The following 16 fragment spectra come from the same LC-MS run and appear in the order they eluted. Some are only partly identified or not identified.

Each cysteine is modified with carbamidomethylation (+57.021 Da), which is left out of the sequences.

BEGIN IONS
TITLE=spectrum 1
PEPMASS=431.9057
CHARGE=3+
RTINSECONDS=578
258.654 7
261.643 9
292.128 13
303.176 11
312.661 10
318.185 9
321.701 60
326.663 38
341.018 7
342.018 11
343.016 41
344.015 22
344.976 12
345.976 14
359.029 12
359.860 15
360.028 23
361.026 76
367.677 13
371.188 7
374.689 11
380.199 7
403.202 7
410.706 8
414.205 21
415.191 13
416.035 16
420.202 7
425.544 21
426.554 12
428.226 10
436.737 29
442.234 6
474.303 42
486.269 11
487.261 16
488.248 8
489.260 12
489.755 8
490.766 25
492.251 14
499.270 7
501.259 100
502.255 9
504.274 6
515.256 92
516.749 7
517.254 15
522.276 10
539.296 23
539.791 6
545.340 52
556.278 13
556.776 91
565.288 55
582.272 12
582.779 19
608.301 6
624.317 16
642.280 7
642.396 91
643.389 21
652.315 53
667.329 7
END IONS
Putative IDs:
  RAASEHPASVLR	high
Formula: C54H92N20O17
Residues whose order the peaks leave open: R1-E5, S9-R12
Peak identities: y6 2+ 321.701; b6 2+ 326.663; b8 2+ 410.706; y4 474.303; a5 487.261; y9-H2O 2+ 489.260; y9-NH3 2+ 489.755; b5 515.256; y5 545.340; a6 624.317; y6 642.396; b6 652.315

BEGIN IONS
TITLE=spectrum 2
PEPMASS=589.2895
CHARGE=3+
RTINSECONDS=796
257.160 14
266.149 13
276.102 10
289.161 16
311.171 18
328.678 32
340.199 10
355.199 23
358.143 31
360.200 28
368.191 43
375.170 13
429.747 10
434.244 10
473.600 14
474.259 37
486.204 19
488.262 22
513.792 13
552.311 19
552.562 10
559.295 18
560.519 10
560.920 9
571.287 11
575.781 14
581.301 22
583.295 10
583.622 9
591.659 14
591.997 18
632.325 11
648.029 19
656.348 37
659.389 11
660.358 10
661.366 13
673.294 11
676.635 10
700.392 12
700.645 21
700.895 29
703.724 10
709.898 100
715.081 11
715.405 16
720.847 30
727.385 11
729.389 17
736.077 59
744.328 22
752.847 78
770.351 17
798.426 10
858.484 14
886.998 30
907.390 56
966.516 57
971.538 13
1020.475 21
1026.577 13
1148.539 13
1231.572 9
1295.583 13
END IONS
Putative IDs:
  QVM[Oxidation]QIYAATNRDDPK	low
Peak identities: b3-CH4SO 311.171; b3-NH3 358.143; b3 375.170; b4-NH3 486.204; b5-CH4SO 552.311; y10 2+ 575.781; prec-H2O 3+ 583.295; prec-NH3 3+ 583.622; y11 2+ 632.325; b13-H2O 2+ 752.847

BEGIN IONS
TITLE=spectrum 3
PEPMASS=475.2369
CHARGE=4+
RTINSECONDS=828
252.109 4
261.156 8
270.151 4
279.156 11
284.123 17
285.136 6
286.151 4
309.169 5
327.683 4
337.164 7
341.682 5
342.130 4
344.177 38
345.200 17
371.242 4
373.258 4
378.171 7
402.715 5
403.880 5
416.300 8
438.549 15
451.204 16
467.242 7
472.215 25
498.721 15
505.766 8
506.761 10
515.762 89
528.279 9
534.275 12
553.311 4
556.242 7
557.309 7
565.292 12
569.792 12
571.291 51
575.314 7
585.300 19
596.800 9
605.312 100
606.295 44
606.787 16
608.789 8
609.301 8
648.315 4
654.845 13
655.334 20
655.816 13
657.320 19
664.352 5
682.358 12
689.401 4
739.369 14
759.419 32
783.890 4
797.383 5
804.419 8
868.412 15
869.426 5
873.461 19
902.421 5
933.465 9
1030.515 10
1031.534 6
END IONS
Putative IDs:
  GEERIPGEPEDDRALSK	very high
Formula: C78H128N24O31
Residues whose order the peaks leave open: G1-E2, D12-K17
Peak identities: internal PGE 284.123; internal ER 286.151; b6 2+ 341.682; internal PED 342.130; y9 3+ 344.177; y6 2+ 345.200; y7 2+ 402.715; y12 3+ 438.549; b4 472.215; y9-H2O 2+ 506.761; y9 2+ 515.762; y14 3+ 528.279; a5 557.309; y15 3+ 571.291; b5 585.300; y11 2+ 608.789; y12-H2O 2+ 648.315; y12 2+ 657.320; b6 682.358; y6 689.401; b7 739.369; y7 804.419; b8 868.412; y8 933.465; y9 1030.515

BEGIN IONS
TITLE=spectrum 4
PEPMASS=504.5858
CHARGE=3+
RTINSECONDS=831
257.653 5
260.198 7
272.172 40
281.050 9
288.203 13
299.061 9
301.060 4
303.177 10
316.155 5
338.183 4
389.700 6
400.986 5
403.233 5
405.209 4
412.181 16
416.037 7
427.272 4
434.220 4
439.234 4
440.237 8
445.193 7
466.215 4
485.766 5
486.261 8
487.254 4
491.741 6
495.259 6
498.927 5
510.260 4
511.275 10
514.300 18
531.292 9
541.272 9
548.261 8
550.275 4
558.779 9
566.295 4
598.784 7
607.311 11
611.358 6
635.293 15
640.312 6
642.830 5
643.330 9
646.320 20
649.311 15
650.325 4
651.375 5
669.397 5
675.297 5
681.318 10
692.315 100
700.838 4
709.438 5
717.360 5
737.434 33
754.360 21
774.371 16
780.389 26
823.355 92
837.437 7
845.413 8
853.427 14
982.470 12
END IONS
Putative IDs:
  TLTDVEVNEAHQR	very high
Formula: C62H102N20O24
Residues whose order the peaks leave open: T1-L2, Q12-R13
Peak identities: y2 303.177; y3 440.237; y8 2+ 491.741; y4 511.275; y9 2+ 541.272; y10 2+ 598.784; y5 640.312; y11 2+ 649.311; y6 754.360; y7 853.427; y8 982.470
Looks chimeric with: AKQVIEAGADQDLR (3+), giving y2 288.203; y3 403.233; y4 531.292; b6 669.397; y7 774.371; y8 845.413

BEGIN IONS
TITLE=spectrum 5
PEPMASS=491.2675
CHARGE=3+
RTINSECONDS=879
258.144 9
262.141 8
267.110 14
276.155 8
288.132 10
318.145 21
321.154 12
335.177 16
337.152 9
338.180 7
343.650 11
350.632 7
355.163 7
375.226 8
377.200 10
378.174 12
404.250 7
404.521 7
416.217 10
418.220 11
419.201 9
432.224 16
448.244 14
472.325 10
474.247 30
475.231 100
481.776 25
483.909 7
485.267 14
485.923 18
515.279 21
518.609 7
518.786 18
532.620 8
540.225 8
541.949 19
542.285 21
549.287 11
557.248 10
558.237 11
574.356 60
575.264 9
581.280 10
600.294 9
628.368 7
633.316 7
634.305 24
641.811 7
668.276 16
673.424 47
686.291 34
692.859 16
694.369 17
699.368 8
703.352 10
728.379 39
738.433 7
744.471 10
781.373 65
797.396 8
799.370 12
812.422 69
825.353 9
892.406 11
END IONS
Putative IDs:
  EHYQQLVGLKEK	very high
Formula: C66H106N18O20
Residues whose order the peaks leave open: E1-H2, Y3-Q4, G8-L9, E11-K12
Peak identities: y2-H2O 258.144; b2 267.110; y2 276.155; b5 2+ 343.650; y3 404.250; prec-H2O 3+ 485.267; b4-H2O 540.225; internal HYQQ 557.248; b4 558.237; y5 574.356; b5-H2O 668.276; y6 673.424; b5 686.291; b6-H2O 781.373; b6 799.370
Looks chimeric with: RFNYLHYTADKTATEK (4+), giving y3 377.200; b3 418.220; y5 549.287; b4 581.280; b5 694.369

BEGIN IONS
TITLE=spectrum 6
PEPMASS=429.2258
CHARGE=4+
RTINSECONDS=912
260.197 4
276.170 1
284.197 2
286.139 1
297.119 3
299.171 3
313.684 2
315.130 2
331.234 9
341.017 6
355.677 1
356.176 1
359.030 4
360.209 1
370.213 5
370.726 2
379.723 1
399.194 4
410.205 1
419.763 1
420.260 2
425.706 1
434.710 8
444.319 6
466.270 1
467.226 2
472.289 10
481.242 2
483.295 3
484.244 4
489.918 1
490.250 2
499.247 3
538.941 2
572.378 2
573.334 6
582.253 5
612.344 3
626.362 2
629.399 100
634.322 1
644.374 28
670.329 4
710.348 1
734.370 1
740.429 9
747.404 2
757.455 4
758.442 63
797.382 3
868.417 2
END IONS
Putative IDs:
  VFKGDSLVASKDYER	high
Formula: C76H120N20O25
Residues whose order the peaks leave open: G4-S6, Y13-R15
Peak identities: y5 2+ 355.677; y6 2+ 399.194; y7-H2O 2+ 425.706; y7 2+ 434.710; y3 467.226; y8 2+ 484.244; y13 3+ 489.918; y13 3+ isotope 490.250; y14 3+ 538.941; y4 582.253; b6 634.322; y12 2+ 670.329; y5 710.348; y13 2+ 734.370; b7 747.404; y6 797.382; y7 868.417
Looks chimeric with: VEGQIALK (2+), giving y2 260.197; b3 286.139; y3 331.234; y4 444.319; y5 572.378; y6 629.399; y7 758.442

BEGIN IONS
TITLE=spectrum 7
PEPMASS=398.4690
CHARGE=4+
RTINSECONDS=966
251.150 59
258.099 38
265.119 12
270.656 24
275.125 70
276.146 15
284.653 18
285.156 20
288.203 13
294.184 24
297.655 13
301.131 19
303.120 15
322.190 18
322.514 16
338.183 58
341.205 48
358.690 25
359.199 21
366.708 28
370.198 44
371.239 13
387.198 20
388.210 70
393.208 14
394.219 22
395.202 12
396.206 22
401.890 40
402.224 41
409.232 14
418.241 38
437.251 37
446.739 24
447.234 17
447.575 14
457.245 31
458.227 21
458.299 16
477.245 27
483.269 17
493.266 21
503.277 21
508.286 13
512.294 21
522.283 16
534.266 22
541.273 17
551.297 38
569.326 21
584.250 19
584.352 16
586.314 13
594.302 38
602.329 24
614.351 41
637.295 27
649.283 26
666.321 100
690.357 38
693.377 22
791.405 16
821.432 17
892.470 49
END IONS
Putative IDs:
  LHHPTIAQVHYFK	very high
Formula: C76H111N21O17
Residues whose order the peaks leave open: P4-T5, F12-K13
Peak identities: b2 251.150; b5-H2O 2+ 284.653; y2 294.184; y4 2+ 297.655; b3-H2O 370.198; b3 388.210; y10 3+ 401.890; y10 3+ isotope 402.224; y7 2+ 446.739; y11 3+ 447.575; y3 457.245; y12 3+ 493.266; y8 2+ 503.277; b5 586.314; y4 594.302; y10 2+ 602.329; y5 693.377; y6 821.432; y7 892.470

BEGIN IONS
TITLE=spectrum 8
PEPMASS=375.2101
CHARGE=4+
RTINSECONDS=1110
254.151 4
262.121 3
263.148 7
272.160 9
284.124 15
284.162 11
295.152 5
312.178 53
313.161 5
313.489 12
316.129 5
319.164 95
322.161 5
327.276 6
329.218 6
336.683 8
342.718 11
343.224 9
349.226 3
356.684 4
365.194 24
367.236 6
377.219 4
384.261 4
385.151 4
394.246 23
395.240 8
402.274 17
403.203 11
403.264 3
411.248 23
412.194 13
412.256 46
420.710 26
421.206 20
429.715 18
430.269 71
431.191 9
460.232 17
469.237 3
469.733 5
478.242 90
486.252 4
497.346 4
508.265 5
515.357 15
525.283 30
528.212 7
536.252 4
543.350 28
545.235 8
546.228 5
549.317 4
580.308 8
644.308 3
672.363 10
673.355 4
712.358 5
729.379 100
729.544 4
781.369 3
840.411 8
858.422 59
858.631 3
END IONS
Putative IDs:
  KLSTLPEGFNVHR	very high
Formula: C67H108N20O19
Residues whose order the peaks leave open: K1-S3, H12-R13
Peak identities: internal FN 262.121; y4 2+ 263.148; internal PEG 284.124; y2-NH3 295.152; y2 312.178; y8 3+ 319.164; b3 329.218; y5 2+ 336.683; y6-NH3 2+ 356.684; y6 2+ 365.194; a4 402.274; y3 411.248; b4-H2O 412.256; y7-H2O 2+ 420.710; y7-NH3 2+ 421.206; y7 2+ 429.715; b4 430.269; internal PEGF 431.191; y8-H2O 2+ 469.237; y8-NH3 2+ 469.733; y8 2+ 478.242; y4-NH3 508.265; a5 515.357; b5 543.350; internal PEGFN 545.235; internal PEGFNV 644.308; y5 672.363; y6-NH3 712.358; y6 729.379; y7-H2O 840.411; y7 858.422

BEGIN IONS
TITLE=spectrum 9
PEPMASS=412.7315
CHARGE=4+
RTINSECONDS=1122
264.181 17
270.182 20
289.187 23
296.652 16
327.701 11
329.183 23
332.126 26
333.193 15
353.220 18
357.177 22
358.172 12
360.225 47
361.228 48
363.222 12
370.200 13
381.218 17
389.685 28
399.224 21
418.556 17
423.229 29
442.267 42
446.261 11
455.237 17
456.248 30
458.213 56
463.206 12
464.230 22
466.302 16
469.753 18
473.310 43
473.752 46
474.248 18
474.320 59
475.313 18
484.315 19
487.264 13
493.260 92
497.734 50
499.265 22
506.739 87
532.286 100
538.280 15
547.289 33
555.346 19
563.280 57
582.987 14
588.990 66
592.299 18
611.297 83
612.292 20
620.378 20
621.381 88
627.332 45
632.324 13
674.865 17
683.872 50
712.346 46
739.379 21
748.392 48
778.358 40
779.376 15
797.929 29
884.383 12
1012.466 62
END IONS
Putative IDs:
  AKELIFTGDRIDAAK	high
Formula: C73H122N20O23
Residues whose order the peaks leave open: A1-E3, G8-D12, A13-K15
Peak identities: y3 289.187; b3 329.183; y8 2+ 423.229; b4 442.267; y9 2+ 473.752; y10-H2O 2+ 538.280; y10 2+ 547.289; b5 555.346
Looks chimeric with: IGEGLVELKLPHGEHGGHGK (5+), giving b4 357.177; y5 455.237; y6 592.299; y8 778.358

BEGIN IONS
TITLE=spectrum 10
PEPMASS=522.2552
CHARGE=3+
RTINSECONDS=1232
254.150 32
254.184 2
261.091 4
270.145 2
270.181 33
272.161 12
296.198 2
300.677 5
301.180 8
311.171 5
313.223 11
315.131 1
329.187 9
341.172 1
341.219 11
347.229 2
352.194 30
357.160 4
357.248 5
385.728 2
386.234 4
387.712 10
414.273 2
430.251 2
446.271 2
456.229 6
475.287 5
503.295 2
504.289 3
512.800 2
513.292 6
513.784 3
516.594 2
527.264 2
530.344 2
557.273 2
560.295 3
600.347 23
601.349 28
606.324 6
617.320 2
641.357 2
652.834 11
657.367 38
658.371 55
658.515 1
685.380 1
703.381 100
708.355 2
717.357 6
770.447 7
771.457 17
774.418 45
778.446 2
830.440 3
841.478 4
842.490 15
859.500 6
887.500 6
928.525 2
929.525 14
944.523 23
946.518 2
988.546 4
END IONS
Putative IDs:
  CWVVFTDGGPLASR	high
Formula: C70H105N19O20S
Residues whose order the peaks leave open: C1-V3, V4-D7, G9-P10, L11-R14
Peak identities: y6 2+ 300.677; y7 2+ 329.187; y4 446.271; y11 2+ 560.295; y6 600.347; y7 657.367
Looks chimeric with: VGIAPMGAVTK (2+), giving b3 270.181; b4 341.219; y3 347.229; y5 475.287; y6 606.324; y7 703.381; y8 774.418; y9 887.500; y10 944.523

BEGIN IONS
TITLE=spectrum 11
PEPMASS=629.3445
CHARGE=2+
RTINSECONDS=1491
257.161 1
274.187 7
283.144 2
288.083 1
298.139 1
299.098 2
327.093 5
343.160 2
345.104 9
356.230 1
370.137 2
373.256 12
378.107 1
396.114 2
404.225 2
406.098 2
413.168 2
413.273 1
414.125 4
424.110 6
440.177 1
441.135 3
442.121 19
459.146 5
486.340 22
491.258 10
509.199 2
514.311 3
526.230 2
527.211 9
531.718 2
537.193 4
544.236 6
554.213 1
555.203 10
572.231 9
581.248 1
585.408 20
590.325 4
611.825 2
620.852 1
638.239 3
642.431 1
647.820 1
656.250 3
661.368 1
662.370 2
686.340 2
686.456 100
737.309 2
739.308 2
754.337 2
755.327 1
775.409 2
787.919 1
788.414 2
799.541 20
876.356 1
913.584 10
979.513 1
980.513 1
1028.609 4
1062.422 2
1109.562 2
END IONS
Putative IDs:
  GGDDNITVIVVR	very high
Formula: C53H92N16O19
Residues whose order the peaks leave open: G1-D3, V11-R12
Peak identities: y2-NH3 257.161; y2 274.187; internal GDD 288.083; b4-H2O 327.093; internal DNI 343.160; b4 345.104; y3-NH3 356.230; y3 373.256; internal TVIV 413.273; b5-H2O 441.135; b5-NH3 442.121; b5 459.146; y4 486.340; a6 544.236; b6-NH3 555.203; b6 572.231; y5 585.408; b7-NH3 656.250; y6 686.456; b8-H2O 754.337; b8-NH3 755.327; y7 799.541; y8 913.584; y9 1028.609
Looks chimeric with: KVGQFVDGFENAVSGTAR (3+), giving y4 404.225; y5 491.258; y6 590.325; y8 775.409

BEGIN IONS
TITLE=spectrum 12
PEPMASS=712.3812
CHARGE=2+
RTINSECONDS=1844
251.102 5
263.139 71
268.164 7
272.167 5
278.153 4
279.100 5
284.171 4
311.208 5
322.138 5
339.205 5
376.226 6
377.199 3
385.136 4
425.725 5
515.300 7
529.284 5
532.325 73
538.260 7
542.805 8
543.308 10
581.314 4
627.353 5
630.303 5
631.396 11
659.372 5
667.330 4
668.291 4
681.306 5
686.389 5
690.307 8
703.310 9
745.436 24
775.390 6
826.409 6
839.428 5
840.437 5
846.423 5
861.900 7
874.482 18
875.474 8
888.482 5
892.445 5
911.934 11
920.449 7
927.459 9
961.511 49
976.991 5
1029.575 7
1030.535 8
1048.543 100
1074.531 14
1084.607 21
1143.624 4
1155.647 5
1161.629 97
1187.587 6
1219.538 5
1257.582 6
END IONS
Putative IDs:
  YVLSSENVPFLR	very high
Formula: C66H102N16O19
Residues whose order the peaks leave open: Y1-V2, P9-R12
Peak identities: b2 263.139; b3 376.226; y4-NH3 515.300; y4 532.325; y10 2+ 581.314; y5 631.396; y6 745.436; y7 874.482; b8 892.445; y8 961.511; y9-H2O 1030.535; y9 1048.543; y10-H2O 1143.624; y10 1161.629
Looks chimeric with: LGPAPVISLADVDR (2+), giving b3 268.164; b4 339.205; y7 775.390; y8 888.482; y10 1084.607

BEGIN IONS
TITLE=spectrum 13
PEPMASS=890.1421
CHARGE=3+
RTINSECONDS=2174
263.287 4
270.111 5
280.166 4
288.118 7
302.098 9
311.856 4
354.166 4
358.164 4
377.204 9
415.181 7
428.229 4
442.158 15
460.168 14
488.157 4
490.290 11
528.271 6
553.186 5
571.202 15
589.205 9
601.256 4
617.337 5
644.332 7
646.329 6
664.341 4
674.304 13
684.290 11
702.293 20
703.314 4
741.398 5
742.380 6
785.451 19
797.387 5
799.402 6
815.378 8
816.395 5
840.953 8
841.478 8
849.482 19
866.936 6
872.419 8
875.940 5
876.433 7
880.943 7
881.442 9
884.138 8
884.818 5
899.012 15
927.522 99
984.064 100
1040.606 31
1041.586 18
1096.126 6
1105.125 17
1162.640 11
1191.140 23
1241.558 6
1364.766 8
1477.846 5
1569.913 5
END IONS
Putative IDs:
  TGEGDEIIGVQPVTDRDLLAVLTEK	high
Formula: C115H194N30O42
Residues whose order the peaks leave open: T1-E3, P12-V21, T23-K25
Peak identities: b3-H2O 270.111; b3 288.118; internal EGD 302.098; internal DEI 358.164; y3 377.204; internal GDEI 415.181; b5-H2O 442.158; b5 460.168; y4 490.290; b6-H2O 571.202; b6 589.205; a7 674.304; b7-H2O 684.290; b7 702.293; y14 2+ 785.451; b8 815.378; y15-NH3 2+ 840.953; y15 2+ 849.482; prec-H2O 3+ 884.138; y16 2+ 899.012; y17 2+ 927.522; y18 2+ 984.064; y19 2+ 1040.606; y20-H2O 2+ 1096.126; y20 2+ 1105.125; y21 2+ 1162.640; y22 2+ 1191.140

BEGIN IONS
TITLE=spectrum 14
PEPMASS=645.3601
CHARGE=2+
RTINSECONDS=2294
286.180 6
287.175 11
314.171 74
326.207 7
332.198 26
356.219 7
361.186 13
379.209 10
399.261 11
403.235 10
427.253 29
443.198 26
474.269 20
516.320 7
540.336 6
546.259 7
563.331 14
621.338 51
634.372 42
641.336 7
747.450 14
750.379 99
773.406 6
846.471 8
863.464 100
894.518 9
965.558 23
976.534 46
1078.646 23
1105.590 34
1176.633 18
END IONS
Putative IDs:
  LAELLEFLDAR	very high
Formula: C59H96N14O18
Residues whose order the peaks leave open: D9-R11
Peak identities: a3 286.180; b3 314.171; internal ELL 356.219; y3 361.186; a4 399.261; b4 427.253; y4 474.269; b5 540.336; y5 621.338; y6 750.379; y7 863.464; y8 976.534; y9 1105.590; y10 1176.633

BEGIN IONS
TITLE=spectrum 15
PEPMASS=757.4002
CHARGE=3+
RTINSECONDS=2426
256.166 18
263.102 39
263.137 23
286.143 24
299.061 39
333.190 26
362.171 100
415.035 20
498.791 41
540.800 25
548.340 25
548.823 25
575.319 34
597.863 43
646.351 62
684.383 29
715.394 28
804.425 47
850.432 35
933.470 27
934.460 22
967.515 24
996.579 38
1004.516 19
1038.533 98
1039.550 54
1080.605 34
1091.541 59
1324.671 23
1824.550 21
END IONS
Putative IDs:
  EGVLGEPATLLVSAESAAELASR	high
Formula: C97H164N26O36
Residues whose order the peaks leave open: E1-V3, L4-L10, S16-A17, E19-L20, A21-R23
Peak identities: b3 286.143; y3 333.190; y5 575.319; y6 646.351; y8 804.425; y9 933.470; b10 967.515; y10 1004.516; b11 1080.605; y11 1091.541

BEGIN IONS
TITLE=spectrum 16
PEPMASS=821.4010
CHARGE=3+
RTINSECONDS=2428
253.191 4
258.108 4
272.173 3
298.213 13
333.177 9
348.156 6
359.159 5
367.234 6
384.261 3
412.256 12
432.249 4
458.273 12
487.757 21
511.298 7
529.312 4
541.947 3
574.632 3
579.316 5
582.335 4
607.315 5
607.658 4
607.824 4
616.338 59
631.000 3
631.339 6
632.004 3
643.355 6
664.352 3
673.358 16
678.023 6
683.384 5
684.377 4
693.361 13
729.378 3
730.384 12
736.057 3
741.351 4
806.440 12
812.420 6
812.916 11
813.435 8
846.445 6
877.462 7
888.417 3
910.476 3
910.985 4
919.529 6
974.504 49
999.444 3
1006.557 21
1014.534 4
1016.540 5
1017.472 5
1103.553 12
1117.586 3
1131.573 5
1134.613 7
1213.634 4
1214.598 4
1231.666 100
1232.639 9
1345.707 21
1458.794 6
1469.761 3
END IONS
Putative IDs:
  TTYLDFFELTQEPFSNAPVSR	very high
Formula: C113H164N26O36
Residues whose order the peaks leave open: T1-F6, L9-Q11, P18-R21
Peak identities: b3-H2O 348.156; internal TQE 359.159; y4 458.273; y9 2+ 487.757; y5-H2O 511.298; y5 529.312; y6 643.355; y7 730.384; b6 741.351; y8 877.462; b7 888.417; y9 974.504; b8-H2O 999.444; b8 1017.472; y10 1103.553; y11-NH3 1214.598
Looks chimeric with: ALLNPQSLLNFVDAK (2+), giving b3 298.213; y3 333.177; b4 412.256; y4 432.249; y5 579.316; y6 693.361; y7 806.440; y8 919.529; y9 1006.557; y10 1134.613; y11 1231.666; y12 1345.707; y13 1458.794

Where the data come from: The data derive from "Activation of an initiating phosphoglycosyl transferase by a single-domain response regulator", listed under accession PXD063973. This sample is of Myxococcus xanthus DK 1622 origin. Experimental condition: strain: DK1622 background; material: cells. enzyme=trypsin. Tandem mass spectra were obtained on Orbitrap Exploris 480 by means of HCD fragmentation.